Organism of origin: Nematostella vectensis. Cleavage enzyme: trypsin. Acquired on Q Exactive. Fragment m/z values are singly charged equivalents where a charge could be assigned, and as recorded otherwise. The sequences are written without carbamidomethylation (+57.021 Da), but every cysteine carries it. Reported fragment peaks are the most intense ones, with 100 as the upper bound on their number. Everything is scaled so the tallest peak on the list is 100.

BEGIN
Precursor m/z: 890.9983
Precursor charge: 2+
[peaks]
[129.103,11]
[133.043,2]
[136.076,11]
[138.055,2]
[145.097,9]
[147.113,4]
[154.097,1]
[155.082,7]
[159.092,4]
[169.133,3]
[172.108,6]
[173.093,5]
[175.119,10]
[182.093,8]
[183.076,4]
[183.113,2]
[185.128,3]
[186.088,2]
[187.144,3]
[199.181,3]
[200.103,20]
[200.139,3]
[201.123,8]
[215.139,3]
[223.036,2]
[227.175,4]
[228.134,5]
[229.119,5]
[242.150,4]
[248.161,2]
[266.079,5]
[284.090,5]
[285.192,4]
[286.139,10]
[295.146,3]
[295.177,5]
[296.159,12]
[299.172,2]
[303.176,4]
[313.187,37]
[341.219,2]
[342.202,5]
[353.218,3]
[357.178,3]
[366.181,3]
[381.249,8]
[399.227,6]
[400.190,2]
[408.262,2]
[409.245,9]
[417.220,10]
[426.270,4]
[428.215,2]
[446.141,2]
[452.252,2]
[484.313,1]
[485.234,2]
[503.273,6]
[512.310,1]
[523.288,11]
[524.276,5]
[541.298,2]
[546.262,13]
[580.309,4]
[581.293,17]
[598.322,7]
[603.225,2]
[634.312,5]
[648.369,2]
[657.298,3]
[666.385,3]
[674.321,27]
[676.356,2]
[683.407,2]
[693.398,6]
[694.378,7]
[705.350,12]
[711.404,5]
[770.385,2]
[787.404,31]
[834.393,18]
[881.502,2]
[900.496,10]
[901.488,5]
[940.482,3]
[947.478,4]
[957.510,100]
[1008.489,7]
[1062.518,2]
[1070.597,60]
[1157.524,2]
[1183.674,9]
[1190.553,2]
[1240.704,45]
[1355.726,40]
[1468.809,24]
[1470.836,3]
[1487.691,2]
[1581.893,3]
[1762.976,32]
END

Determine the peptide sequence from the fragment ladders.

Neutral mass 1779.982 Da (precursor m/z 890.9983, 2+).

y ladder, read from the C-terminal end, beginning with water plus a proton (19.018):
y1 175.119: +156.101 = R
y2 303.176: +128.057 = Q
y3 417.220: +114.044 = N
y4 546.262: +129.042 = E
y5 674.321: +128.059 = Q
y6 787.404: +113.083 = L/I
y7 900.496: +113.092 = L/I
y8 957.510: +57.014 = G
y9 1070.597: +113.087 = L/I
y10 1183.674: +113.077 = L/I
y11 1240.704: +57.030 = G
y12 1355.726: +115.022 = D
y13 1468.809: +113.083 = L/I
y14 1581.893: +113.084 = L/I
Interval from the last y ion to the full peptide (MH+): 199.10 = possibly A + Q

From the N-terminus, the b series, with one proton (1.007) as its origin:
b2 200.103: +199.096 = possibly A + Q
b3 313.187: +113.084 = L/I
b4 426.270: +113.083 = L/I
b5 541.298: +115.028 = D
b6 598.322: +57.024 = G
b7 711.404: +113.082 = L/I
b9 881.502: +170.098 = possibly A + V, or G + L/I

Reading, N- to C-terminus: <199.096>LLDGLLGLLQENQR (unresolved stretches are given as masses). Leu and Ile weigh the same, so both are written L.

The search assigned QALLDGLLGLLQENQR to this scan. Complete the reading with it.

QA weighs 199.096, for the gap of 199.096.
Peptide mass: 1779.984 Da (calculated).

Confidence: confident
Assigned peaks: 172.108 = a2+, 175.119 = y1+, 182.093 = b2-H2O+, 183.076 = b2-NH3+, 185.128 = internal-AL, 199.181 = internal-LL-CO, 200.103 = b2+, 201.123 = internal-LD-CO, 227.175 = internal-LL, 229.119 = internal-LD, 242.150 = internal-LQ, 285.192 = a3+, 286.139 = internal-LDG, 295.177 = b3-H2O+, 296.159 = b3-NH3+, 303.176 = y2+, 313.187 = b3+, 341.219 = internal-GLLG, 342.202 = internal-LLD, 400.190 = y3-NH3+, 408.262 = b4-H2O+, 409.245 = b4-NH3+, 417.220 = y3+, 426.270 = b4+, 485.234 = internal-LQEN, 523.288 = b5-H2O+, 524.276 = b5-NH3+, 541.298 = b5+, 546.262 = y4+, 580.309 = b6-H2O+, 581.293 = b6-NH3+, 598.322 = b6+, 657.298 = y5-NH3+, 674.321 = y5+, 683.407 = a7+, 693.398 = b7-H2O+, 694.378 = b7-NH3+, 711.404 = b7+, 770.385 = y6-NH3+, 787.404 = y6+, 881.502 = b9+, 900.496 = y7+, 940.482 = y8-NH3+, 957.510 = y8+, 1070.597 = y9+, 1183.674 = y10+, 1240.704 = y11+, 1355.726 = y12+, 1468.809 = y13+, 1581.893 = y14+